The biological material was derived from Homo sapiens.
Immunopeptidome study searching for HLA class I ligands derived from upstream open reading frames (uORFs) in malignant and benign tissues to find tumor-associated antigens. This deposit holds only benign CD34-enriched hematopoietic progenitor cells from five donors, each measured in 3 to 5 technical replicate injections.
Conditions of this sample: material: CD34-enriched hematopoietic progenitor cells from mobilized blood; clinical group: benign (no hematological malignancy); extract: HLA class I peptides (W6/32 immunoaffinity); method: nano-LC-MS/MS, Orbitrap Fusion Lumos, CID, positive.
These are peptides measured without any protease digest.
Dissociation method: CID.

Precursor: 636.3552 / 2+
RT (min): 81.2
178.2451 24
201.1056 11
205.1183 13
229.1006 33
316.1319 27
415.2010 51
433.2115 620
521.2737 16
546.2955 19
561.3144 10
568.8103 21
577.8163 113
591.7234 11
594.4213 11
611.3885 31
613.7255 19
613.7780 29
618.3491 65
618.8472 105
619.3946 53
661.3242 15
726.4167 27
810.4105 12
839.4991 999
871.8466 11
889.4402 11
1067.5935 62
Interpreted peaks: 205.1183 y2, 433.2115 y4, 546.2955 y5, 661.3242 y6, 889.4402 y8, 611.3885 b5, 726.4167 b6, 839.4991 b7, 1067.5935 b9, 577.8163 b10++, 415.2010 y4-H2O, 568.8103 b10-H2O++, 201.1056 int. PM-CO, 229.1006 int. PM, 316.1319 int. PMS
Match: RLLDLDIPMSV
Estimated probability: 50%
Could also be: RILDIDIPMSV, 50%
Precursor neutral mass: 1270.696 Da